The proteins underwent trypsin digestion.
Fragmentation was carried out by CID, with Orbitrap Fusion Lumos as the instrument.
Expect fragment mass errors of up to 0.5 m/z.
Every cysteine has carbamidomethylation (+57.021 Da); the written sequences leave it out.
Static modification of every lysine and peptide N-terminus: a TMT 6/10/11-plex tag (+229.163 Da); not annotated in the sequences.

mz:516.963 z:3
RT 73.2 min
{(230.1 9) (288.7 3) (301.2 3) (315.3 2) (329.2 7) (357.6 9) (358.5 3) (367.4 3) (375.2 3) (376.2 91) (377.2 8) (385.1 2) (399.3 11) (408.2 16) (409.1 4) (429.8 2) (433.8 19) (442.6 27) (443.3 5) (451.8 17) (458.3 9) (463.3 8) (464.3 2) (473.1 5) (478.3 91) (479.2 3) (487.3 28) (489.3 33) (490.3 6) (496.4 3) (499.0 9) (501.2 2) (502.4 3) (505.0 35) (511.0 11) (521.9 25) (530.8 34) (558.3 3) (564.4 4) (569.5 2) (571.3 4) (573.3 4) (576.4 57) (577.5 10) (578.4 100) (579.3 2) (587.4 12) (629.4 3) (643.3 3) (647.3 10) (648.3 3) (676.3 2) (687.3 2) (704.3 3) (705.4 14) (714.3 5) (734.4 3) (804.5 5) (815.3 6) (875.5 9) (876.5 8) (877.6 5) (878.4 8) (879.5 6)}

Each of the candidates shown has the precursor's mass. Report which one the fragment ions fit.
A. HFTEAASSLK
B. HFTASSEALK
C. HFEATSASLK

C, that is, HFEATSASLK. b and y ions that find a matching peak: 12 for A, 5 for B and 16 for C.

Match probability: 99%
Fragment ions: 376.2: y1 | 489.3: y2 | 576.4: y3 | 647.3: y4 | 734.4: y5 | 643.3: b3 | 714.3: b4 | 357.6: b4++ | 815.3: b5 | 408.2: b5++ | 451.8: b6++ | 487.3: b7++ | 530.8: b8++ | 587.4: b9++ | 399.3: b5-H2O++ | 442.6: b6-H2O++ | 478.3: b7-H2O++ | 521.9: b8-H2O++ | 578.4: b9-H2O++ | 511.0: prec-H2O+++ | 377.2: y1 isotope | 490.3: y2 isotope | 577.5: y3 isotope | 648.3: y4 isotope